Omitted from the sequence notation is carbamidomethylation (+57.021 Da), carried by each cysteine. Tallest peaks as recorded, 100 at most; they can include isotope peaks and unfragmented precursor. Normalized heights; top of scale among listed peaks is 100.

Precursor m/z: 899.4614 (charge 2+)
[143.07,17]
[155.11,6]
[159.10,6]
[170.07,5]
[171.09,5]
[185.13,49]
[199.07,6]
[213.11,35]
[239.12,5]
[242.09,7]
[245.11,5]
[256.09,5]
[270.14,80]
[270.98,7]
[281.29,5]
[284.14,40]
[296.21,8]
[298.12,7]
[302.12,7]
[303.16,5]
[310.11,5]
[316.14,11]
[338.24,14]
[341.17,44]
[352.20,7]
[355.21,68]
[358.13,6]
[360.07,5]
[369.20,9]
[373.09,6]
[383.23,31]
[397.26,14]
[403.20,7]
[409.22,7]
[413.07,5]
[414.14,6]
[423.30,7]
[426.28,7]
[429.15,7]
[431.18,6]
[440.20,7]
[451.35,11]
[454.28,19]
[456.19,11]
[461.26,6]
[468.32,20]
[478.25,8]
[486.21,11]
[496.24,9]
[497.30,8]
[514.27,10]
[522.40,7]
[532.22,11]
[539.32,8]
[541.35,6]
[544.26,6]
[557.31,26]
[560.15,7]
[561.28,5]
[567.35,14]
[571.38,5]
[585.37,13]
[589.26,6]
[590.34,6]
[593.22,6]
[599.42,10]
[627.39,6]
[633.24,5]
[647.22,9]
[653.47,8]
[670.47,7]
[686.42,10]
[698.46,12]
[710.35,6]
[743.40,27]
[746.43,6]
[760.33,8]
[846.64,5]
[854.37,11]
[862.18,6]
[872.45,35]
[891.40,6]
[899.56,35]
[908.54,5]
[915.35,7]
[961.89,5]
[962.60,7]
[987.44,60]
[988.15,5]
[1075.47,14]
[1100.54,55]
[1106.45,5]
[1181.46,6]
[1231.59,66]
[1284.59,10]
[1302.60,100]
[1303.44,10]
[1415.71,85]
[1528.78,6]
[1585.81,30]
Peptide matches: {"VLGILAMIDEGETDWK[+8.0142]": 0.99}
Monoisotopic mass: 1796.9110 Da
Precursor mass error: -1.5 ppm
Source protein: Inorganic pyrophosphatase (PPA1, Q15181)
Residues the ladder does not order: V1-L2
Matched peaks: 155.11 = y1+ +K[+8.0142], 341.17 = y2+ +W, 456.19 = y3+ +D, 557.31 = y4+ +T, 686.42 = y5+ +E, 743.40 = y6+ +G, 872.45 = y7+ +E, 987.44 = y8+ +D, 1100.54 = y9+ +I, 1231.59 = y10+ +M, 1302.60 = y11+ +A, 1415.71 = y12+ +L, 1528.78 = y13+ +I, 1585.81 = y14+ +G, 213.11 = b2+ +VL, 270.14 = b3+ +G, 383.23 = b4+ +I, 496.24 = b5+ +L, 567.35 = b6+ +A, 698.46 = b7+ +M, 539.32 = y4-H2O+, 854.37 = y7-H2O+, 1284.59 = y11-H2O+, 908.54 = b9-H2O+, 185.13 = a2+, 355.21 = a4+, 468.32 = a5+, 670.47 = a7+, 159.10 = immonium W, 1303.44 = y11+ isotope

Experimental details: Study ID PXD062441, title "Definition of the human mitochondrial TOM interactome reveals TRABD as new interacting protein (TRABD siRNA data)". The sample analysed here came from Homo sapiens. The study maps the human mitochondrial TOM complex interactome and identifies TRABD as a new interactor. In this dataset, HEK293 cells were treated with TRABD siRNA or non-targeting siRNA, SILAC labelled, and lysates were mixed to measure the effect of TRABD knockdown on the cellular proteome, in four biological replicates with a label switch. Experimental condition: strain: HEK293 Flp-In T-REx; material: whole cell lysate; medium: SILAC DMEM high glucose with 10% dialyzed FBS; time: 72 h after siRNA transfection; silac mix: TRABD siRNA versus non-targeting siRNA. Proteins were cut into peptides with trypsin. For these measurements the instrument was Orbitrap Ascend and fragmentation was done by HCD. MS2 resolution: low (0.5 m/z tolerance).